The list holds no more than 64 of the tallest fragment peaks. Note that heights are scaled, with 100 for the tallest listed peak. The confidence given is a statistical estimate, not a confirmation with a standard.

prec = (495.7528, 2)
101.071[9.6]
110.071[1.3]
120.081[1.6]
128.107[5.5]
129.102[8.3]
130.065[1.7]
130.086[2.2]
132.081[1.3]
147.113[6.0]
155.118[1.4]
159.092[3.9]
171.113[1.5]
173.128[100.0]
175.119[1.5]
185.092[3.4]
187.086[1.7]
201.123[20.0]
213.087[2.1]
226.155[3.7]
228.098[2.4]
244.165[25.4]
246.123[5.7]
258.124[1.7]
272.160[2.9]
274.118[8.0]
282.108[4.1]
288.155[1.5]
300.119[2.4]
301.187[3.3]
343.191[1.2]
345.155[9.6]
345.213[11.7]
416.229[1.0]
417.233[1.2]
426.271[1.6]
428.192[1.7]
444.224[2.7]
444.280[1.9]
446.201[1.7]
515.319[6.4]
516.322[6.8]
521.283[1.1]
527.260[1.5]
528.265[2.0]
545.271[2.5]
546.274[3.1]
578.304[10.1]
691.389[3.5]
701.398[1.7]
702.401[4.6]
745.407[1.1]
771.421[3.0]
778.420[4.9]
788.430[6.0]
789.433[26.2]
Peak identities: 101.07 -> Imm-Q, 120.08 -> Imm-F, 175.12 -> y1, 185.09 -> a2, 213.09 -> b2, 282.11 -> b3-18, 300.12 -> b3, 521.28 -> y4, 578.30 -> y5, 691.39 -> y6, 778.42 -> y7
Best hit: DPSLGAQFR, 90%
PTMs: none
Formula: C43H67N13O14
Error: -2.0 ppm
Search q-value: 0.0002
Protein match: A disintegrin and metalloproteinase with thrombospondin motifs 13 (ADAMTS13, Q76LX8)
Position in protein: 117-125
Taxon: Homo sapiens
Measured neutral mass: 989.491 Da
Residues whose order the peaks leave open: D1-P2, A6-F8
Looks chimeric with: TVSWAVTPK [z=2] - 147.11 -> y1, 201.12 -> b2, 244.17 -> y2, 288.16 -> b3, 345.21 -> y3, 444.28 -> y4, 515.32 -> y5, 545.27 -> b5, 701.40 -> y6, 788.43 -> y7

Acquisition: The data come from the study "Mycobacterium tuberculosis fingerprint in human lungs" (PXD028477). The study covers Homo sapiens and Mycobacterium tuberculosis H37Rv. Proof-of-concept study testing whether pulmonary tuberculosis can be diagnosed from exhaled breath condensate (EBC) by detecting Mycobacterium tuberculosis lipids, lipoarabinomannan and proteins. Label-free proteomics compared individual EBCs from smear-positive adult TB patients and culture- or smear-positive children with healthy adults, healthy children and adults with bacterial pneumonia, and followed some children during anti-TB treatment. Experimental condition: material: exhaled breath condensate; extract: total protein, trypsin digest. Digestion was done with trypsin. Note that the instrument was Q Exactive HF-X.